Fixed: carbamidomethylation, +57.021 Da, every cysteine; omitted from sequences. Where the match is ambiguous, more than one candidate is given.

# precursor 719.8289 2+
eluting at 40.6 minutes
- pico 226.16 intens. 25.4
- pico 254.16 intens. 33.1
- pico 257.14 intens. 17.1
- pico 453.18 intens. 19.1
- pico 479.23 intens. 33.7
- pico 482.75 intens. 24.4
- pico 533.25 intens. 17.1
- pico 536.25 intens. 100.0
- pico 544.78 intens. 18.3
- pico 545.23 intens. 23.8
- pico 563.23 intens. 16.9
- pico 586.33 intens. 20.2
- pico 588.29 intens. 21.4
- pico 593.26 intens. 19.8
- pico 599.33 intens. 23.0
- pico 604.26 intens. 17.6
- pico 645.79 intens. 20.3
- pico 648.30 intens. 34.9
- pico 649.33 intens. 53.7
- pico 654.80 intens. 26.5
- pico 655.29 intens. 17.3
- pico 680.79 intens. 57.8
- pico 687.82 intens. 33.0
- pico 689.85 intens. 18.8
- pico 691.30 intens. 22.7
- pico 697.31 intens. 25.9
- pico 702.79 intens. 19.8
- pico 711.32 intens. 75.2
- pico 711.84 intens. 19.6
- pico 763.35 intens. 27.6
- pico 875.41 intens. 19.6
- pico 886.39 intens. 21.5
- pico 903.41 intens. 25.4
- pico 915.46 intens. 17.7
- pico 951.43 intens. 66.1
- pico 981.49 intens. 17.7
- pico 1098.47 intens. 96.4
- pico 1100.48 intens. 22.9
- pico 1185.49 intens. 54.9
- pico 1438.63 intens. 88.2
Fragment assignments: 479.23 y4+ | 536.25 y5+ +G | 649.33 y6+ +L | 951.43 y9+ +GMN | 1098.47 y10+ +M[+15.9949] | 1185.49 y11+ +S | 593.26 y11++ | 545.23 b5+ | 903.41 b8+ +MNL | 886.39 b8-NH3+ | 875.41 a8+ | 687.82 p-CH4SO++ | 711.32 p-NH3++
Peptide: [+26.0157]-NLSM[+15.9949]GMNLGNMSK
Reliability: 80%

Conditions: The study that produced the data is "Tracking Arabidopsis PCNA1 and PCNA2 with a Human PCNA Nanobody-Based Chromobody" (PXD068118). The material is from Arabidopsis thaliana. Recorded for this sample: material: flower buds; genotype: pPCNA1-PCNA1-TagRFP expressing; treatment: pull-down with RFP-Trap; extract: formaldehyde cross-linked RFP-Trap immunoprecipitate. The enzyme used for digestion was trypsin. Spectra from timsTOF Pro 2.